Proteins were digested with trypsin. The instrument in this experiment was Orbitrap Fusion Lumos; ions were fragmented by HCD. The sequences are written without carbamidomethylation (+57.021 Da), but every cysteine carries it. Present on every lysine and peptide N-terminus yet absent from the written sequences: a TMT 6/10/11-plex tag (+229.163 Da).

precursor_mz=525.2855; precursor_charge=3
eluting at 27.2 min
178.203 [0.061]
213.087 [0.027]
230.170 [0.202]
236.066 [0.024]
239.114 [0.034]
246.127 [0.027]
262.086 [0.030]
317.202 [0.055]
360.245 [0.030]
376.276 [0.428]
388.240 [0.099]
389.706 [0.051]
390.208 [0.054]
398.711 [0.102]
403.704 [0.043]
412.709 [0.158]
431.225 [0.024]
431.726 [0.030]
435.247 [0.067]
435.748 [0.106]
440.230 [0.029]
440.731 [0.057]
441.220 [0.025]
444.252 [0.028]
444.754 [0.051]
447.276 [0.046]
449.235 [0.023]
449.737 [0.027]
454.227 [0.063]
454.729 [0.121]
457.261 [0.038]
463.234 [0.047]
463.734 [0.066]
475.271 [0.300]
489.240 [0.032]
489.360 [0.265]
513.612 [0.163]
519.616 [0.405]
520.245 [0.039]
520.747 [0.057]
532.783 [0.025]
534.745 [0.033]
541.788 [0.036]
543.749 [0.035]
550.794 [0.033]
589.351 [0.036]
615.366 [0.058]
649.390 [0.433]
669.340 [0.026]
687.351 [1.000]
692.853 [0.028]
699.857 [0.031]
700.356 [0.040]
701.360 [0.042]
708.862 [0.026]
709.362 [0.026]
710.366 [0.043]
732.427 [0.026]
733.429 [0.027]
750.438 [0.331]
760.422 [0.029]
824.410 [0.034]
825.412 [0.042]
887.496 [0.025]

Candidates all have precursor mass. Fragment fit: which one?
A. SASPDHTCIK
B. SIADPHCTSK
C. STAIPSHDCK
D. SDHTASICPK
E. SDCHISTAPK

SASPDHTCIK, listed as A. Counting the matched b and y ions gives 13 for A, 3 for B, 2 for C, 2 for D and 2 for E.

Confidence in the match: confident, 99%
Fragment ions: 213.09 (int PD) | 230.17 (intact tag) | 239.11 (int HT) | 262.09 (int TC) | 317.20 (b1) | 360.25 (a2) | 376.28 (y1) | 388.24 (b2) | 403.70 (b6-H2O++) | 412.71 (b6++) | 435.25 (y5-H2O++) | 444.25 (y5++) | 447.28 (a3) | 454.23 (b7-H2O++) | 457.26 (b3-H2O) | 463.23 (b7++) | 475.27 (b3) | 489.36 (y2) | 649.39 (y3) | 669.34 (b5-H2O) | 687.35 (b5) | 732.43 (y4-H2O) | 750.44 (y4) | 824.41 (b6) | 887.50 (y5)